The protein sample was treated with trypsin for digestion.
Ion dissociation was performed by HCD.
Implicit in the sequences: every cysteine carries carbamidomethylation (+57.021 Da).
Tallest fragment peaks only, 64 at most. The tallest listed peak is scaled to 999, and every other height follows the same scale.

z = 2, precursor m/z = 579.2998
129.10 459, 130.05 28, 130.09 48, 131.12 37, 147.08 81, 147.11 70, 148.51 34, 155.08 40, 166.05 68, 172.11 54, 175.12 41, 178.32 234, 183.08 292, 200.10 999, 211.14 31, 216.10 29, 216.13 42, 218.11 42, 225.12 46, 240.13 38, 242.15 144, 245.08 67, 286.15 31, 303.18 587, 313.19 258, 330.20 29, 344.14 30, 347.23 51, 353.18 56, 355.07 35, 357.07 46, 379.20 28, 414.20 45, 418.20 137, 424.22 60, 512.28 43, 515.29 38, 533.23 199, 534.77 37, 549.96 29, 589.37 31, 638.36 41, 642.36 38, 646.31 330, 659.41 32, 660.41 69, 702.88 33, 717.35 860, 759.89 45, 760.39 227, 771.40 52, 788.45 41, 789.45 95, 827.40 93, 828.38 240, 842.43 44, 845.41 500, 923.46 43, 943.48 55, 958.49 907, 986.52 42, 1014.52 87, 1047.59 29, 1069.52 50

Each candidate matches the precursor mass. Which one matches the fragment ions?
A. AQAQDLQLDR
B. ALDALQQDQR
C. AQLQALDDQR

Candidate C: AQLQALDDQR.

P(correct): 0.99
Ion assignments: 172.11 a2, 175.12 y1, 183.08 b2-NH3, 200.10 b2, 242.15 QL internal, 286.15 y2-NH3, 303.18 y2, 313.19 b3, 344.14 LDD internal, 414.20 y7-H2O^2, 418.20 y3, 424.22 b4-NH3, 512.28 b5, 533.23 y4, 534.77 y9-H2O^2, 646.31 y5, 717.35 y6, 827.40 y7-H2O, 828.38 y7-NH3, 845.41 y7, 958.49 y8, 1069.52 y9-NH3